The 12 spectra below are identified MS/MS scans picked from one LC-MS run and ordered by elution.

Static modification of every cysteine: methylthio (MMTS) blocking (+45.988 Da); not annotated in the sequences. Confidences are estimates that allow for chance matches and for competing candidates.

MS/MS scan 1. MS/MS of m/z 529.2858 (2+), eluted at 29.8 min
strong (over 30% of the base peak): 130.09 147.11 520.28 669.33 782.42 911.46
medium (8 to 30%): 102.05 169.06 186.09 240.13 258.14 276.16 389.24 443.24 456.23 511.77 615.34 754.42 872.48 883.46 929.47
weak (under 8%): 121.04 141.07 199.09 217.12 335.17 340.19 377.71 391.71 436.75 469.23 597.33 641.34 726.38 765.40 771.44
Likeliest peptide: GQTRPELEK, probability 0.99
Peak identities:
mz,ion
911.46,b8
147.11,y1
782.42,b7
669.33,b6
520.28,precursor-H2O(2+)
130.09,y1-NH3
258.14,y2-H2O
276.16,y2
872.48,y7
883.46,a8
186.09,b2
443.24,b4
389.24,y3
615.34,y5
754.42,a7
102.05,imm. E
456.23,b8(2+)
169.06,b2-NH3
391.71,b7(2+)
641.34,a6
436.75,y7(2+)
771.44,y6
597.33,y5-H2O
335.17,b6(2+)
469.23,int(PELE)
340.19,int(PEL)

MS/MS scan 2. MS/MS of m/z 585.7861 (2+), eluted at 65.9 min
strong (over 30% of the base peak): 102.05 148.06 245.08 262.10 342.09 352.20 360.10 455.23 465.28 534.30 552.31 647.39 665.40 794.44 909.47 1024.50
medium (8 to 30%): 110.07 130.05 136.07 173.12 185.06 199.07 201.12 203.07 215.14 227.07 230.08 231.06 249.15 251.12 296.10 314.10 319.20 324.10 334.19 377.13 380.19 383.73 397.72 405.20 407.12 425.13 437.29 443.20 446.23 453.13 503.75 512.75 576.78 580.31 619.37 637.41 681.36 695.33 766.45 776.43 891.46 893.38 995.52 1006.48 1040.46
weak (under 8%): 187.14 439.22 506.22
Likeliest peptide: ITHLSLEDNE, probability 0.99
Peak identities:
mz,ion
909.47,b8
352.20,b3
102.05,imm. E
552.31,b5
148.06,y1
794.44,b7
465.28,b4
647.39,b6-H2O
245.08,y2-NH3
665.40,b6
534.30,b5-H2O
262.10,y2
360.10,y3-NH3
455.23,b8(2+)
230.08,int(DN)
1006.48,b9-NH3
110.07,imm. H
397.72,b7(2+)
437.29,a4
334.19,b3-H2O
891.46,b8-H2O
503.75,b9-NH3(2+)
377.13,y3
637.41,a6
776.43,b7-H2O
766.45,a7
446.23,b8-H2O(2+)
1040.46,y9-NH3
215.14,b2
576.78,precursor-H2O(2+)
201.12,int(LS)

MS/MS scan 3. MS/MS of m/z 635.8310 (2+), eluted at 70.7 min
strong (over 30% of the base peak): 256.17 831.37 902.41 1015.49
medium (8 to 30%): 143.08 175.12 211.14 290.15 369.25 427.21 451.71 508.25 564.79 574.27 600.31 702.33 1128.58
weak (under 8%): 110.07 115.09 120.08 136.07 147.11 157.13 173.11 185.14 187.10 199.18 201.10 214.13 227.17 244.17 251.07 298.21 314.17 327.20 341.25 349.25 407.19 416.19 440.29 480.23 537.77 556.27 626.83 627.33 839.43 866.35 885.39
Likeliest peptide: AALLAEQFHDR, probability 0.99
Peak identities:
mz,ion
902.41,y7
256.17,b3
1015.49,y8
831.37,y6
508.25,y8(2+)
564.79,y9(2+)
702.33,y5
574.27,y4
369.25,b4
451.71,y7(2+)
427.21,y3
175.12,y1
143.08,b2
1128.58,y9
600.31,y10(2+)
290.15,y2
556.27,y4-H2O
341.25,a4
885.39,y7-NH3
115.09,a2
298.21,int(ALL)
440.29,b5
416.19,y6(2+)
407.19,y6-H2O(2+)
120.08,imm. F
110.07,imm. H

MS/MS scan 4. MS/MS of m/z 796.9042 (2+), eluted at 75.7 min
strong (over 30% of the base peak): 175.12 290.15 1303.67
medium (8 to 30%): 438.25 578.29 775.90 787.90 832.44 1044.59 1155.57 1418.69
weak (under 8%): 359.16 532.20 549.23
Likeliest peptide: [Gln->pyro-Glu]-QAVRPPAEIVGSDDR, probability 0.90
Peak identities:
mz,ion
290.15,y2
1303.67,b13
175.12,y1
438.25,b4
1418.69,b14
1155.57,y11
787.90,precursor-H2O(2+)
578.29,y11(2+)
832.44,b8
1044.59,b10
532.20,y5-NH3
549.23,y5
359.16,int(VGSD)

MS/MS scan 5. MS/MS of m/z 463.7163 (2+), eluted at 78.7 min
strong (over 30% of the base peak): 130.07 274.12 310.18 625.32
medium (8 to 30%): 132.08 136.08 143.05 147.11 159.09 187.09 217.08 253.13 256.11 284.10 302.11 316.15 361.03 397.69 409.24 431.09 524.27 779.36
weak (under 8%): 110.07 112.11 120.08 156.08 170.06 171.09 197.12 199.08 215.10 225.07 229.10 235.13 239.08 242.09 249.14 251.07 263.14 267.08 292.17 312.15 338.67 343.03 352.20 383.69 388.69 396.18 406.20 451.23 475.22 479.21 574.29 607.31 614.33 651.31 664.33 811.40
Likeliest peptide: DWTDVYK, probability 0.99
Peak identities:
mz,ion
625.32,y5
274.12,a2
310.18,y2
316.15,int(TDV)
302.11,b2
524.27,y4
284.10,b2-H2O
409.24,y3
147.11,y1
397.69,y6-NH3(2+)
136.08,imm. Y
159.09,imm. W
217.08,int(TD)
607.31,y5-H2O
479.21,int(TDVY)
811.40,y6
406.20,y6(2+)
263.14,int(VY)
215.10,int(DV)

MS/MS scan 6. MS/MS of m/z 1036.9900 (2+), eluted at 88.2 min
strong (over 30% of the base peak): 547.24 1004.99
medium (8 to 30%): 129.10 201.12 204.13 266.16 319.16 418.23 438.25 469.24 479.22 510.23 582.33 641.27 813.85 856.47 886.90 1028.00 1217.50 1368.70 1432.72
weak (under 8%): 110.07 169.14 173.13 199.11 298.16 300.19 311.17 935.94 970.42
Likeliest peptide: HKDEMPFGQM[Oxidation]PVLEVDGK, probability 0.90
Peak identities:
mz,ion
1004.99,precursor-CH4SO(2+)
641.27,b5
1432.72,y13
266.16,b2
856.47,y8
418.23,y4
319.16,y3
1217.50,b10
510.23,b4
110.07,imm. H

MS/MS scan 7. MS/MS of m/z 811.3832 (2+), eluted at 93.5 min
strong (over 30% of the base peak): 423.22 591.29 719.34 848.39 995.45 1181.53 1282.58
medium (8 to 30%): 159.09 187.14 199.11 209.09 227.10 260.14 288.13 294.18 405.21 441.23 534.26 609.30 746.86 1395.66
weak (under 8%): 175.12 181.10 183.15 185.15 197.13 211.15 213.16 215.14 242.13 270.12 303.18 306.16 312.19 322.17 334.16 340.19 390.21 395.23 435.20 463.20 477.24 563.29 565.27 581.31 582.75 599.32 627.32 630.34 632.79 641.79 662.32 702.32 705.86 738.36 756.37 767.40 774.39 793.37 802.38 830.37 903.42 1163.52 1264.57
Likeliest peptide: EPITWFEGQGSSQR, probability 0.99
Peak identities:
mz,ion
995.45,y9
848.39,y8
719.34,y7
1181.53,y10
1282.58,y11
423.22,b4-H2O
534.26,y5
609.30,b5-H2O
288.13,int(TW)
441.23,b4
159.09,imm. W
209.09,b2-H2O
199.11,a2
746.86,y13(2+)
227.10,b2
1395.66,y12
260.14,int(TW-CO)
662.32,y6
215.14,int(IT)
390.21,y3
340.19,b3
641.79,y11(2+)
322.17,b3-H2O
312.19,a3
477.24,y4
599.32,a5
175.12,y1
197.13,int(IT-H2O)
756.37,b6-H2O
830.37,y8-H2O
582.75,y10-NH3(2+)
627.32,b5
802.38,precursor-H2O(2+)
183.15,int(PI-CO)
774.39,b6
211.15,int(PI)
303.18,y2
306.16,int(WF-CO)
435.20,int(TWF)
702.32,y7-NH3
1264.57,y11-H2O
1163.52,y10-H2O
463.20,int(WFE)
334.16,int(WF)
632.79,y11-H2O(2+)
903.42,b7
270.12,int(TW-H2O)

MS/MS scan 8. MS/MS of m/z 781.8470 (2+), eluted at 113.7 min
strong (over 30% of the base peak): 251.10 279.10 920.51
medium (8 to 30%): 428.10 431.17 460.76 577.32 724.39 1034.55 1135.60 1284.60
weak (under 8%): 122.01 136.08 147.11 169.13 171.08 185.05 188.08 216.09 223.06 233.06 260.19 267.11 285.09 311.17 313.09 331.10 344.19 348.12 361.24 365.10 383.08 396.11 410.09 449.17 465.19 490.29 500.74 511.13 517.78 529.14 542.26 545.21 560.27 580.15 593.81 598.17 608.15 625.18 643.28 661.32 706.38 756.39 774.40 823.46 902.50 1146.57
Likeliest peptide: DYCTNPVFSETLK, probability 0.99
Peak identities:
mz,ion
920.51,y8
251.10,a2
279.10,b2
1034.55,y9
724.39,y6
1135.60,y10
577.32,y5
1284.60,y11
460.76,y8(2+)
428.10,b3
823.46,y7
511.13,b4-H2O
361.24,y3
365.10,int(CTN)
136.08,imm. Y
529.14,b4
147.11,y1
661.32,int(PVFSET)
490.29,y4
625.18,b5-H2O
902.50,y8-H2O
560.27,int(PVFSE)
260.19,y2
517.78,y9(2+)
311.17,int(NPV)
410.09,b3-H2O
706.38,y6-H2O

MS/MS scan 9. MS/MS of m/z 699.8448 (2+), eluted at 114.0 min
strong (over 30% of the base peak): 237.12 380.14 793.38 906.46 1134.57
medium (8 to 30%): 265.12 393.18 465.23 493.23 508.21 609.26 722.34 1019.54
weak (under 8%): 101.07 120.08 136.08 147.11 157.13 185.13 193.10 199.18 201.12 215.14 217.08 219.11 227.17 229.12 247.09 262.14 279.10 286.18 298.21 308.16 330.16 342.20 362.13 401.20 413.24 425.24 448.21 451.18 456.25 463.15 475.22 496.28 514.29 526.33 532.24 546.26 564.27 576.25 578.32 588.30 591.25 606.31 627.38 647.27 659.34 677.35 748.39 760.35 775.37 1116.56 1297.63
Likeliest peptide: TYDLIAITDMDK, probability 0.99
Peak identities:
mz,ion
237.12,a2
380.14,b3
793.38,y7
1134.57,y10
906.46,y8
265.12,b2
609.26,y5
722.34,y6
493.23,b4
1019.54,y9
393.18,y3
465.23,a4
508.21,y4
279.10,int(YD)
262.14,y2
413.24,int(DLIA)
136.08,imm. Y
229.12,int(DL)
342.20,int(DLI)
401.20,int(AITD)
362.13,b3-H2O
475.22,b4-H2O
201.12,int(DL-CO)
606.31,b5
185.13,int(IA)
147.11,y1
578.32,a5
677.35,b6
298.21,int(LIA)
588.30,b5-H2O
1116.56,y10-H2O
659.34,b6-H2O
775.37,y7-H2O
591.25,y5-H2O
1297.63,y11
227.17,int(LI)
286.18,int(AIT)
157.13,int(IA-CO)
217.08,int(TD)

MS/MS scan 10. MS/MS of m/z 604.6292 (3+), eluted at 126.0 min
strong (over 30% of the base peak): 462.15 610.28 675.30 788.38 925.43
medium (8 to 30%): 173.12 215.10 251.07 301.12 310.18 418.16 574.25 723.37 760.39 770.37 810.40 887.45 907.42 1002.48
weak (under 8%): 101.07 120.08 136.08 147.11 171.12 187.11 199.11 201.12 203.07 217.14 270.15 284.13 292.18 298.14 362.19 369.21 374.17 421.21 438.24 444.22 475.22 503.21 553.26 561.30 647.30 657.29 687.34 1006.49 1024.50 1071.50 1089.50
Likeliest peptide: TPFEEALVDSIGDQYK, probability 0.99
Peak identities:
mz,ion
610.28,y5
788.38,b7
675.30,b6
925.43,y8
810.40,y7
723.37,y6
770.37,b7-H2O
760.39,a7
1002.48,b9
310.18,y2
887.45,b8
301.12,int(GDQ)
215.10,int(VD)
907.42,y8-H2O
574.25,int(PFEEA)
657.29,b6-H2O
553.26,y4
503.21,int(PFEE)
1071.50,b10-H2O
687.34,int(PFEEAL)
438.24,y3
374.17,int(PFE)
475.22,b4
421.21,y3-NH3
362.19,y6(2+)
1024.50,y9
647.30,a6
147.11,y1
1089.50,b10
203.07,int(DS)
201.12,int(SI)
187.11,int(VD-CO)
1006.49,y9-H2O
120.08,imm. F
101.07,imm. Q
136.08,imm. Y
199.11,b2

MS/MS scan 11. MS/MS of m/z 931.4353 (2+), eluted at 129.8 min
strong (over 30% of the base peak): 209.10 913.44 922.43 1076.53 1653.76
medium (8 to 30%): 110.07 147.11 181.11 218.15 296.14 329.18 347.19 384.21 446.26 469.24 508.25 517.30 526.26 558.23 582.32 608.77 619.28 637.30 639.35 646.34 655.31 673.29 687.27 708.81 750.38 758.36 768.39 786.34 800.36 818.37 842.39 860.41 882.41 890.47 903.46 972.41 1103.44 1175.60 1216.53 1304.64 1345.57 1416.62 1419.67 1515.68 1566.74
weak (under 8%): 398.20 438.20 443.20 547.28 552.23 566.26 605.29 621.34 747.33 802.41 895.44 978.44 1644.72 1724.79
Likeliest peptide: HASFDEVGEMIEAVEAK, probability 0.99
Peak identities:
mz,ion
209.10,b2
922.43,precursor-H2O(2+)
1653.76,y15
1076.53,y10
218.15,y2
786.34,b7
110.07,imm. H
347.19,y3
181.11,a2
673.29,b12(2+)
1416.62,b13
608.77,b11(2+)
1103.44,b10
558.23,b5
972.41,b9
517.30,y5
646.34,y6
296.14,b3
687.27,b6
708.81,b13(2+)
1304.64,y12
446.26,y4
1175.60,y11
1345.57,b12
1216.53,b11
329.18,y3-H2O
147.11,y1
1419.67,y13
1515.68,b14
890.47,y8
1566.74,y14
552.23,b10(2+)
1724.79,y16
1644.72,b15
443.20,b4

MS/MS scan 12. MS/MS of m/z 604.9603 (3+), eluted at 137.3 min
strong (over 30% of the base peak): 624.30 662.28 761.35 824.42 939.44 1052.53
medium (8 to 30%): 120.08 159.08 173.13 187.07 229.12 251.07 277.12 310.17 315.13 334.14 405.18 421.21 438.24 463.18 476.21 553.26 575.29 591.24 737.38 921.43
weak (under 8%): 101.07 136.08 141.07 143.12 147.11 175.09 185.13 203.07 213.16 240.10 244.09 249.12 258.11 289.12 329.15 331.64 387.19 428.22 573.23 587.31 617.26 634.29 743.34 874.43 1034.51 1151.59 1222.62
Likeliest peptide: DAFEQAVIDSLADQYK, probability 0.99
Peak identities:
mz,ion
624.30,y5
939.44,y8
662.28,b6
824.42,y7
1052.53,y9
761.35,b7
553.26,y4
120.08,imm. F
159.08,a2
737.38,y6
187.07,b2
229.12,int(ID)
591.24,b5
405.18,int(FEQ)
315.13,int(ADQ)
334.14,b3
277.12,int(FE)
921.43,y8-H2O
438.24,y3
463.18,b4
476.21,int(AFEQ)
421.21,y3-NH3
743.34,b7-H2O
329.15,int(EQA)
1151.59,y10
258.11,int(EQ)
874.43,b8
634.29,a6
1034.51,y9-H2O
147.11,y1
244.09,int(DQ)
240.10,int(EQ-H2O)
387.19,int(DSLA)
428.22,int(EQAV)
101.07,imm. Q
1222.62,y11
573.23,b5-H2O
249.12,int(FE-CO)
203.07,int(DS)
136.08,imm. Y

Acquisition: Sample organism: Heligmosomoides polygyrus bakeri. Experimental condition: material: excretory-secretory products; time: L4 stage (6 days post infection). The enzyme used for digestion was trypsin. What were the spectra measured on? LTQ Orbitrap Elite.